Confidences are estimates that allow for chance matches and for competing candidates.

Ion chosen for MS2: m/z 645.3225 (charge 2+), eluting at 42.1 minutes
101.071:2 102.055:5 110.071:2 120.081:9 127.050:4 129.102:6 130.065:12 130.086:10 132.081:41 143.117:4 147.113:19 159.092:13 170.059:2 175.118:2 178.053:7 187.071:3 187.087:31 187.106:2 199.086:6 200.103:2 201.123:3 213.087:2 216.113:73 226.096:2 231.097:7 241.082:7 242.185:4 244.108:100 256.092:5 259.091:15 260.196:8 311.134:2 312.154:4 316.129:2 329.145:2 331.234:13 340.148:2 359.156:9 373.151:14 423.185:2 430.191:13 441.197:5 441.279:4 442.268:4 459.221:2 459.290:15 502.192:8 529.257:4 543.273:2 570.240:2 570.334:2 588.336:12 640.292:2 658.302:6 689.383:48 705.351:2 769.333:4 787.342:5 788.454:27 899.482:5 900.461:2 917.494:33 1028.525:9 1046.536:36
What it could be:
  GWEEVTEQAIK [high, 99%]
Modifications: none; Calculated mass: 1288.6299 Da; Error: +0.4 ppm; Backbone bonds with an ion: 9 of 10; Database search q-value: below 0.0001; From protein: Uracil-DNA glycosylase (ung, A0A9R0NTB0); Location: 144-154; Organism: Amycolatopsis mediterranei; Measured neutral mass: 1288.630 Da; Residues the ladder does not order: G1-W2
Assigned peaks: 147.113 y1+, 260.196 y2+, 331.234 y3+, 459.290 y4+, 588.336 y5+, 689.383 y6+, 788.454 y7+, 917.494 y8+, 1046.536 y9+, 244.108 b2+, 373.151 b3+, 502.192 b4+, 129.102 y1-H2O+, 130.086 y1-NH3+, 242.185 y2-H2O+, 441.279 y4-H2O+, 442.268 y4-NH3+, 899.482 y8-H2O+, 900.461 y8-NH3+, 1028.525 y9-H2O+, 226.096 b2-H2O+, 216.113 a2+, 200.103 internal QA, 201.123 internal VT, 213.087 internal TE-H2O, 231.097 internal TE, 241.082 internal EE-H2O, 259.091 internal EE, 311.134 internal EQA-H2O, 316.129 internal WE, 329.145 internal EQA, 359.156 internal TEQ, 430.191 internal TEQA, 101.071 immonium Q, 102.055 immonium E, 159.092 immonium W

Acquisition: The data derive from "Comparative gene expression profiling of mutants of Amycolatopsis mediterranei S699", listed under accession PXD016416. Sample source (organism): Amycolatopsis mediterranei S699. Recorded for this sample: material: cells. For digestion, trypsin was used. Instrument for these spectra: Q Exactive.